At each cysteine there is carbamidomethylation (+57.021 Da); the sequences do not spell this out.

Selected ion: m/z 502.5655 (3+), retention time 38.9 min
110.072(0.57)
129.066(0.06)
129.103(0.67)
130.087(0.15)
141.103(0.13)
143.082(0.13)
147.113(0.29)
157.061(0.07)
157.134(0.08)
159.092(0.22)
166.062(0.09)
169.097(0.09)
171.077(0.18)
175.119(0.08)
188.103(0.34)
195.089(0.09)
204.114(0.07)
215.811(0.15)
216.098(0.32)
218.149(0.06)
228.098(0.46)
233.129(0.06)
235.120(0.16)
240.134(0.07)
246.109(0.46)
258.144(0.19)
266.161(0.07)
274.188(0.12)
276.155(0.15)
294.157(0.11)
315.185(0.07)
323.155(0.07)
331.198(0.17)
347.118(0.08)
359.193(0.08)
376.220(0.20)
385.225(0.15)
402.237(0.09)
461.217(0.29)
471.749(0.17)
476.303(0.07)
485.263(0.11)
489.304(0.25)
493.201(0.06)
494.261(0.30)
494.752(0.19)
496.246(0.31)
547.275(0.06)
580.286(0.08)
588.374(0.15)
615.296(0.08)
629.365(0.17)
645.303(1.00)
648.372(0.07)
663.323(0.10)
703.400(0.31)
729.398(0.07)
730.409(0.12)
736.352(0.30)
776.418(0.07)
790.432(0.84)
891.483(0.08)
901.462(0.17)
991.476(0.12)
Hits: {"WCPAPDCHHVVK": "90%"}
Mods: only the fixed ones
Calculated mass: 1504.6704 Da
Matched intensity: 20%
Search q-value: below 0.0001
Protein: E3 ubiquitin-protein ligase ARIH1 (Arih1, Q9Z1K5)
Location: 273-284
Residues whose order the peaks leave open: W1-C2, P3-A4, P5-V11
Fragment annotation: 110.072 is immonium H, 129.103 is y1-H2O, 130.087 is y1-NH3, 147.113 is y1, 159.092 is immonium W, 347.118 is b2, 496.246 is y8++, 580.286 is y10++, 991.476 is y8
Probable co-eluting peptide: NTSDVISAAK/2 at m/z 503.26, with 216.098 is b2, 218.149 is y2, 376.220 is y4, 489.304 is y5, 588.374 is y6, 703.400 is y7, 790.432 is y8, 891.483 is y9

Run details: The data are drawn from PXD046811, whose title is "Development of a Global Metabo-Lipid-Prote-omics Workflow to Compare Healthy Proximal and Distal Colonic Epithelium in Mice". Sample source (organism): Mus musculus. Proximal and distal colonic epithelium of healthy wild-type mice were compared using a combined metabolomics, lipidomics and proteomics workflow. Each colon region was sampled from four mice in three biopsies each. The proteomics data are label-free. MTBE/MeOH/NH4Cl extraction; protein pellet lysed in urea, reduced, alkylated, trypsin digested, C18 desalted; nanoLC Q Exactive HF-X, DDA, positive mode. Protein digestion was performed with trypsin. The peptide ions were fragmented by HCD; the mass spectrometer was Q Exactive HF-X.